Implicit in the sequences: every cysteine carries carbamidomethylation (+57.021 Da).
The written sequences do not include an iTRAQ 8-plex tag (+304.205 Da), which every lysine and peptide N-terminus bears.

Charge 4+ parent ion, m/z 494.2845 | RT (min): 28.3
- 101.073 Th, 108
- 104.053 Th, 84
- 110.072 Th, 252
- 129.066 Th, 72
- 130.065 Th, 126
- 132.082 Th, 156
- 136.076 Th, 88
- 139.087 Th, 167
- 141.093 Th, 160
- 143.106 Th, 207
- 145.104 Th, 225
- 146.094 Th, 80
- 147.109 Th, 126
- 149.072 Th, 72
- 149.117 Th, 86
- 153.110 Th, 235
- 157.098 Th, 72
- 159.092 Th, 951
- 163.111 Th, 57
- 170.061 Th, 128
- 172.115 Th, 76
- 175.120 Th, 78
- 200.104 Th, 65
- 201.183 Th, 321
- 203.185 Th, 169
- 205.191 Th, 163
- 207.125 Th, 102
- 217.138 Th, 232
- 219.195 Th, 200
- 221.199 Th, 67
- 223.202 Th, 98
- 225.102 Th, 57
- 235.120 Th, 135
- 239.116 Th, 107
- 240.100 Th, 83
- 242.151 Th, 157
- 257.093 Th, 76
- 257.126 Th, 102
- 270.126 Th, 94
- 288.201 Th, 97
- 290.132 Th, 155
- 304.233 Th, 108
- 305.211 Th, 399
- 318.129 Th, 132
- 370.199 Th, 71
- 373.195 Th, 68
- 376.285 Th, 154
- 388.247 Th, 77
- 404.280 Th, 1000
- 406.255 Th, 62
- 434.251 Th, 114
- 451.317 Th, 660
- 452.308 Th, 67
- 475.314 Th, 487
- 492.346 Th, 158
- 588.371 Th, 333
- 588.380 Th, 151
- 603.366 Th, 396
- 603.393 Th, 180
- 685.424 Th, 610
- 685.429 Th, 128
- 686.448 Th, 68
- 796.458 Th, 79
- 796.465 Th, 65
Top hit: VAQWMIQQPHK
Confidence: firm
Modifications: only the fixed ones
Molecular formula: C76[13C]14H144N24[15N]2O21S
Precursor error: -2.1 ppm
Matched intensity: 41%
From protein: Adenosine kinase (ADK, A0ABI8A0C3)
Protein's organism: Felis catus
Observed mass: 1973.109 Da
Fragment assignments: 104.053 [immonium M], 110.072 [immonium H], 159.092 [immonium W], 305.211 [whole tag], 376.285 [a1], 404.280 [b1], 451.317 [y1], 475.314 [b2], 588.380 [y2], 603.366 [b3], 685.429 [y3], 796.465 [y4-NH3]

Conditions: Organism of origin: Felis catus. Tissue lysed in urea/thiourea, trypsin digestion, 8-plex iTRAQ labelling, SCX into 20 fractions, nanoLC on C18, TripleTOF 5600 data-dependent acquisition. The sample: time: 7 days post-infection. Peptides were produced with trypsin as the protease. MS instrument: TripleTOF 5600.